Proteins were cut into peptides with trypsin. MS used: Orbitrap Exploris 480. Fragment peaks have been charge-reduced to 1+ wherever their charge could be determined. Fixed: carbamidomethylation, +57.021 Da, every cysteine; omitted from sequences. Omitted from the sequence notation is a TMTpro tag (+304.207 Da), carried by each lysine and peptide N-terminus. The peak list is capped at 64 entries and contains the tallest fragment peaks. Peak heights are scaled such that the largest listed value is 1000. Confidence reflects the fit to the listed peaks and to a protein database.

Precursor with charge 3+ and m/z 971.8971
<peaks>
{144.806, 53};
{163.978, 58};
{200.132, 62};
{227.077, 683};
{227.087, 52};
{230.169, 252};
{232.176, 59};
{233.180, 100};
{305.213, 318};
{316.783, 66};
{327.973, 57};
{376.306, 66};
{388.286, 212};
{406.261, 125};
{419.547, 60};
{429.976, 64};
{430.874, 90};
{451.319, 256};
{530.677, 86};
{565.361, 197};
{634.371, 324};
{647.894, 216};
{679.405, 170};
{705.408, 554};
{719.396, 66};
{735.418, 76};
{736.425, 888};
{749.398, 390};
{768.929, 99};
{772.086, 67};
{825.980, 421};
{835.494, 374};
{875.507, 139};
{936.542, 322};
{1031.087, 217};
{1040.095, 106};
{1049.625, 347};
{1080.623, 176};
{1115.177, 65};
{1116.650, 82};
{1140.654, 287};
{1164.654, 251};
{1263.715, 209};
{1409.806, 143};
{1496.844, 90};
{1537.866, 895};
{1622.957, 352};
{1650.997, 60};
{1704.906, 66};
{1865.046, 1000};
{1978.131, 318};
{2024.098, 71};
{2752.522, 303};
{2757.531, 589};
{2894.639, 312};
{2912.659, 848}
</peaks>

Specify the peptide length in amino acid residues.
Residues: 18.

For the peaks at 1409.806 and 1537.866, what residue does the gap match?
It works out to 128.060, which fits glutamine (Q) (residue mass 128.059).

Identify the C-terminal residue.
Lysine (K).

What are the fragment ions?
  451.319 y1
  565.361 y2
  679.405 y3
  736.425 y4
  835.494 y5
  936.542 y6
  1049.625 y7
  1164.654 y8
  1263.715 y9
  1140.654 y15^2
  406.261 b1
  634.371 b3
  749.398 b4
  647.894 b6^2
  1409.806 b7
  705.408 b7^2
  1537.866 b8
  825.980 b9^2
  875.507 b10^2
  1865.046 b11
  1978.131 b12
  1040.095 b13^2
  719.396 y4-NH3
  1031.087 b13-H2O^2
  1080.623 b14-H2O^2
  305.213 cleaved tag

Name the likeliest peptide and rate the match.
TIDDLKDQIVDLTVGNNK
Conf.: confident

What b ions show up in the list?
b1, b3, b4, b6, b7, b8, b9, b10, b11, b12 and b13.

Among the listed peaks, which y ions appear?
y1, y2, y3, y4, y5, y6, y7, y8, y9 and y15.

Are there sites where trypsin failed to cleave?
1 missed, following K6.